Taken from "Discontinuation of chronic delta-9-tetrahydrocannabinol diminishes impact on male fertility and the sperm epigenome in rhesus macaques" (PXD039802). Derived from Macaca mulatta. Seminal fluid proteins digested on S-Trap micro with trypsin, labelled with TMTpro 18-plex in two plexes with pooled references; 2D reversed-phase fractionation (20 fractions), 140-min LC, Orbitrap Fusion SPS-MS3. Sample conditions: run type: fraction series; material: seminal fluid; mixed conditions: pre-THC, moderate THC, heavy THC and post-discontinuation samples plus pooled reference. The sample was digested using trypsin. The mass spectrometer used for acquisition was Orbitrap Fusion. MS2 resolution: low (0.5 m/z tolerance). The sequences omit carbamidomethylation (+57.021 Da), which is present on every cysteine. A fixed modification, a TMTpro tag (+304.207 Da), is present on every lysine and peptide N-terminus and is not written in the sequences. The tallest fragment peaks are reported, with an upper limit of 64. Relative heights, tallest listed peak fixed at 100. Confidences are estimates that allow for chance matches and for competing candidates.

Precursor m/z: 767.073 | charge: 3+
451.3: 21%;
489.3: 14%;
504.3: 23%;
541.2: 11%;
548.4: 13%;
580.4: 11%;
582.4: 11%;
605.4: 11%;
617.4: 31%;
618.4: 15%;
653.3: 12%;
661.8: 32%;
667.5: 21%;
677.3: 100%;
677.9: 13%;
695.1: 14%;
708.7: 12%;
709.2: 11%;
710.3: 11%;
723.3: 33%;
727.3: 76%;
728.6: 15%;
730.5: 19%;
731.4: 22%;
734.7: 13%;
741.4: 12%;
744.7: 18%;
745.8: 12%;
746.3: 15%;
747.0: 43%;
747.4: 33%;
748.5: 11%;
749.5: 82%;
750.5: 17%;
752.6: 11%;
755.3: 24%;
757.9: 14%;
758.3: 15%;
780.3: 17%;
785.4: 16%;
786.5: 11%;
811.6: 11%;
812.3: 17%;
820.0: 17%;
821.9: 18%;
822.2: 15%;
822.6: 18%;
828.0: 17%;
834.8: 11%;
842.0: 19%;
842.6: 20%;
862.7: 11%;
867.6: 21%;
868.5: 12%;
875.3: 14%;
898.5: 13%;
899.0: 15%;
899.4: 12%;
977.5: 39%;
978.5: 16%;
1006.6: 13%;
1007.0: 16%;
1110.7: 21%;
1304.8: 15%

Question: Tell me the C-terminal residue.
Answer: Arginine (R).

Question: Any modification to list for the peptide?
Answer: No reportable modification.

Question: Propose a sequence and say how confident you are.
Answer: VVDDEDLVDQHLISELR
Confidence in the match: very high, 99%
Lower-ranked matches: none in contention

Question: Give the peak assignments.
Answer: 977.5 = b6, 661.8 = y11++, 617.4 = y5, 504.3 = y4, 1110.7 = y9, 867.6 = y7, 730.5 = y6, 978.5 = b6 isotope, 785.4 = b11++, 1304.8 = b9 or y11-H2O, 1006.6 = b15++, 868.5 = y7 isotope, 605.4 = y10++

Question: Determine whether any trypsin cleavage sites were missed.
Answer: None were missed.

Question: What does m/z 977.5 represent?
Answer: m/z 977.5 is due to b6, that is, the first 6 residues (VVDDED), charge 1+.